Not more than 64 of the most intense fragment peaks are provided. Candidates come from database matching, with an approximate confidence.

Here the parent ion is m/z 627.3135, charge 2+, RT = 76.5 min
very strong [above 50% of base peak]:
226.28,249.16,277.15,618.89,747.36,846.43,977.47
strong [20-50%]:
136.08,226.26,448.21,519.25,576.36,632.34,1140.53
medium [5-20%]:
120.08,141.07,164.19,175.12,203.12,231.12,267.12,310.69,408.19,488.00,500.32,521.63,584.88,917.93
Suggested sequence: LYMVDLAGSER [confident]
Formula: C54H88N14O18S | Monoisotopic mass: 1252.6122 Da | Precursor error: +0.2 ppm | From protein: Kinesin motor domain-containing protein (CHLRE_13g588600v5, A0A2K3D0X3) | Organism: Chlamydomonas reinhardtii | Order not shown by the fragments: G8-E10
Assigned peaks:
mz,ion
136.08,immonium Y
175.12,y1
203.12,internal MV-CO
231.12,internal MV
249.16,a2
277.15,b2
408.19,b3
448.21,y4
519.25,y5
632.34,y6
747.36,y7
846.43,y8
977.47,y9
1140.53,y10

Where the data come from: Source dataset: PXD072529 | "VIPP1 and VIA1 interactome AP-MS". The study's record names Synechocystis sp. PCC 6803 and Chlamydomonas reinhardtii. Sample conditions: extract: co-immunoprecipitation eluate, in-gel trypsin digest. Enzyme used for proteolysis: trypsin. Fragment ions were generated by HCD.